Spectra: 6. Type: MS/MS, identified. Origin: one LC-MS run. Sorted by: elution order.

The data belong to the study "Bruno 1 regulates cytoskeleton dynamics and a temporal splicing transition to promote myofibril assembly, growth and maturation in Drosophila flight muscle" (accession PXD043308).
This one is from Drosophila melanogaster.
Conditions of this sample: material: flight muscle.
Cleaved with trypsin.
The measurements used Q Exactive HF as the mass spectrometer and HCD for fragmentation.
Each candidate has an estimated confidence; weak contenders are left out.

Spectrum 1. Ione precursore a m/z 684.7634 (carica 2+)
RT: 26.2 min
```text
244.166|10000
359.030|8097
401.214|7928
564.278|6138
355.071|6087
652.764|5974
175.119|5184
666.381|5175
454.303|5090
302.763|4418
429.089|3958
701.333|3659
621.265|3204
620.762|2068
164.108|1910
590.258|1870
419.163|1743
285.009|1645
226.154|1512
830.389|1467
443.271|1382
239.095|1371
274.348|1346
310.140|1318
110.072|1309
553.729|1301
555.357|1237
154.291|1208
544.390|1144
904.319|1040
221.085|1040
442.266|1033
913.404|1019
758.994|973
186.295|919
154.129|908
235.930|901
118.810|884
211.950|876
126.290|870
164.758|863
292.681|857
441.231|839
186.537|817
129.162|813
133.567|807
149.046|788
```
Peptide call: M[Oxidation]DEM[Oxidation]EHYPER, 99%
Matched intensity: 30%
Peak assignments: 175.119 (y1) | 401.214 (y3) | 564.278 (y4) | 701.333 (y5) | 830.389 (y6) | 553.729 (y8 2+) | 904.319 (b7-CH4SO) | 652.764 (p-CH4SO 2+) | 110.072 (H immonium)

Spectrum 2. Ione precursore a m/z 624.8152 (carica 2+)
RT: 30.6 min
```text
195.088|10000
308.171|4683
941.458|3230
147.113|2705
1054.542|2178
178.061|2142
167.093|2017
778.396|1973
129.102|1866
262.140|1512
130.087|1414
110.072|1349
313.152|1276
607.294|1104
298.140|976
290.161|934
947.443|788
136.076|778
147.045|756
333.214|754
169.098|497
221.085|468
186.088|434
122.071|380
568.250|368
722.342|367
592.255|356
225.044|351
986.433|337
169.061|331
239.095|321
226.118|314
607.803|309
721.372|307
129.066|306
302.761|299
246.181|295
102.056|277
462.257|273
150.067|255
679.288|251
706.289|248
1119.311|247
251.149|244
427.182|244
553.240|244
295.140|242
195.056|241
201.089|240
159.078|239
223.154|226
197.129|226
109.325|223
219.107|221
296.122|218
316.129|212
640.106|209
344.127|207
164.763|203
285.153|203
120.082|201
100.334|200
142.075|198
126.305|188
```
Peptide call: GHLYGTSAESVK, 99%
Matched intensity: 66%
Peak assignments: 147.113 (y1) | 246.181 (y2) | 333.214 (y3) | 462.257 (y4) | 721.372 (y7) | 778.396 (y8) | 941.458 (y9) | 1054.542 (y10) | 195.088 (b2) | 308.171 (b3) | 129.102 (y1-H2O) | 130.087 (y1-NH3) | 290.161 (b3-H2O) | 167.093 (a2) | 159.078 (int GT) | 201.089 (int AE) | 223.154 (int HL-CO) | 251.149 (int HL) | 102.056 (E immonium) | 110.072 (H immonium) | 136.076 (Y immonium)

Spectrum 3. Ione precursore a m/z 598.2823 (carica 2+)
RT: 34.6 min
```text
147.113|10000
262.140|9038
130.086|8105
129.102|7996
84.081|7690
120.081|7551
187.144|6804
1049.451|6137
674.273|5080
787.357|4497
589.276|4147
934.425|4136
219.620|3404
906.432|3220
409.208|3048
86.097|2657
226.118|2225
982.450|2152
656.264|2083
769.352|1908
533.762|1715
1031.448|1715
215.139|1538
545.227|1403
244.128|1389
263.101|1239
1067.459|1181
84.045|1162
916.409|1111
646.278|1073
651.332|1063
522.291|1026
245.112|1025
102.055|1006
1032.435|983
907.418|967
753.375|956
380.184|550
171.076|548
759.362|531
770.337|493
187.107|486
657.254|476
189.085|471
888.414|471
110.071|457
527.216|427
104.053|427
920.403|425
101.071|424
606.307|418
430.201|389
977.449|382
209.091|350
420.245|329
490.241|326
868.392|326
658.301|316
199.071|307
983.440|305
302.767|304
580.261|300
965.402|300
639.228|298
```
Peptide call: ESGRDELFDK, 99%
Matched intensity: 79%
Peak assignments: 147.113 (y1) | 262.140 (y2) | 409.208 (y3) | 522.291 (y4) | 651.332 (y5) | 490.241 (y8 2+) | 533.762 (y9 2+) | 430.201 (b4) | 545.227 (b5) | 674.273 (b6) | 787.357 (b7) | 934.425 (b8) | 1049.451 (b9) | 129.102 (y1-H2O) | 130.086 (y1-NH3) | 244.128 (y2-H2O) | 245.112 (y2-NH3) | 199.071 (b2-H2O) | 527.216 (b5-H2O) | 656.264 (b6-H2O) | 769.352 (b7-H2O) | 770.337 (b7-NH3) | 916.409 (b8-H2O) | 1031.448 (b9-H2O) | 102.055 (a1) | 189.085 (a2) | 646.278 (a6) | 759.362 (a7) | 906.432 (a8) | 589.276 (p-H2O 2+) | 263.101 (int FD) | 84.045 (E-H2O immonium) | 84.081 (K-NH3 immonium) | 86.097 (L/I immonium) | 120.081 (F immonium)

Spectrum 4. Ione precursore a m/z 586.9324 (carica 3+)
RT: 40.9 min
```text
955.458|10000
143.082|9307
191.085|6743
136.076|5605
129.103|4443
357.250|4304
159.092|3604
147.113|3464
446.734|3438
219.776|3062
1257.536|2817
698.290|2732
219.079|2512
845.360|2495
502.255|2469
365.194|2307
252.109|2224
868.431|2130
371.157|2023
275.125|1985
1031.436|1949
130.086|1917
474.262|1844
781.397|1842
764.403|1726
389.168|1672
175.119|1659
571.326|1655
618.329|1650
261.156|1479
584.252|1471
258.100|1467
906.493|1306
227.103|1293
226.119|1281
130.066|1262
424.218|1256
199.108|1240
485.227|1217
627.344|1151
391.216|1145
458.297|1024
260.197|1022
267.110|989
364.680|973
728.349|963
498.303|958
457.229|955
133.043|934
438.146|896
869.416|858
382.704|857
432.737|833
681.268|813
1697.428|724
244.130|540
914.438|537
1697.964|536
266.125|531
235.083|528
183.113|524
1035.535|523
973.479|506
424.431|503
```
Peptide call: INHHPEWFNC[Carbamidomethyl]YNK, 99%
Matched intensity: 37%
Peak assignments: 147.113 (y1) | 261.156 (y2) | 424.218 (y3) | 584.252 (y4) | 698.290 (y5) | 845.360 (y6) | 1031.436 (y7) | 1257.536 (y9) | 365.194 (b3) | 502.255 (b4) | 728.349 (b6) | 364.680 (b6 2+) | 914.438 (b7) | 129.103 (y1-H2O) | 130.086 (y1-NH3) | 244.130 (y2-NH3) | 681.268 (y5-NH3) | 485.227 (b4-NH3) | 389.168 (int NHH) | 438.146 (int NC[Carbamidomethyl]Y) | 133.043 (C(cam) immonium) | 136.076 (Y immonium) | 159.092 (W immonium)

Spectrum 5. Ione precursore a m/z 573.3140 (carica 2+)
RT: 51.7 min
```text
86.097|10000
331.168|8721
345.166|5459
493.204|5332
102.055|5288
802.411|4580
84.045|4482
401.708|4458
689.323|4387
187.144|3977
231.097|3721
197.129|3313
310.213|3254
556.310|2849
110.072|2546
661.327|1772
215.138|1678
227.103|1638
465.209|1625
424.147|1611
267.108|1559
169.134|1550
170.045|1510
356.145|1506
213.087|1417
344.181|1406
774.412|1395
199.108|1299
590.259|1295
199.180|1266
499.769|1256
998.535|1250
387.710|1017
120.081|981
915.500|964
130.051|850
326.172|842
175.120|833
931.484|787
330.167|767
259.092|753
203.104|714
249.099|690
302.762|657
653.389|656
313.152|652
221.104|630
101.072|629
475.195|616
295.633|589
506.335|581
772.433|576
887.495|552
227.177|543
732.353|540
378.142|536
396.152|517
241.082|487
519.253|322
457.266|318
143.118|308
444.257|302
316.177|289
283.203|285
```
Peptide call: TLDFIPQSPK, 90%
Matched intensity: 26%
Peak assignments: 556.310 (y5) | 931.484 (y8) | 215.138 (b2) | 330.167 (b3) | 197.129 (b2-H2O) | 187.144 (a2) | 313.152 (int PQS) | 84.045 (Q-NH3 immonium) | 86.097 (L/I immonium) | 101.072 (Q immonium) | 120.081 (F immonium)

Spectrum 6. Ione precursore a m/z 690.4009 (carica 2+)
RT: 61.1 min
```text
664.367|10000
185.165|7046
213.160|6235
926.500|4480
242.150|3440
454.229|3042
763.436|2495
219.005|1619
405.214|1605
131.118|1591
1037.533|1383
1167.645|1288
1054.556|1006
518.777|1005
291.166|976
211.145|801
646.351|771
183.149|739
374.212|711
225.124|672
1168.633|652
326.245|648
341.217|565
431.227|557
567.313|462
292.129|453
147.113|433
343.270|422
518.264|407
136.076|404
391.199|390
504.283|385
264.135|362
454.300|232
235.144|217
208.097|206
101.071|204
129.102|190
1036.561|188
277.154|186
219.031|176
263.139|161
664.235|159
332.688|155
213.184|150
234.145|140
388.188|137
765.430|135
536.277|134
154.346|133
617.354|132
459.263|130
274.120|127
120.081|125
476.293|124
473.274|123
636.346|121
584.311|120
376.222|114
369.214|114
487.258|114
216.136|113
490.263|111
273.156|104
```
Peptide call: LVLQYVPIYGSK, 99%
Matched intensity: 86%
Peak assignments: 147.113 (y1) | 234.145 (y2) | 291.166 (y3) | 454.229 (y4) | 567.313 (y5) | 664.367 (y6) | 332.688 (y6 2+) | 763.436 (y7) | 926.500 (y8) | 1054.556 (y9) | 1167.645 (y10) | 213.160 (b2) | 326.245 (b3) | 454.300 (b4) | 129.102 (y1-H2O) | 216.136 (y2-H2O) | 273.156 (y3-H2O) | 646.351 (y6-H2O) | 1037.533 (y9-NH3) | 518.777 (y9-H2O 2+) | 185.165 (a2) | 183.149 (int PI-CO) | 211.145 (int PI) | 235.144 (int YV-CO) | 242.150 (int LQ) | 263.139 (int YV) | 264.135 (int QY-CO) | 277.154 (int IY) | 292.129 (int QY) | 341.217 (int VLQ) | 391.199 (int QYV) | 405.214 (int LQY) | 431.227 (int PIYG) | 473.274 (int YVPI) | 504.283 (int VLQY) | 518.264 (int PIYGS) | 101.071 (Q immonium) | 136.076 (Y immonium)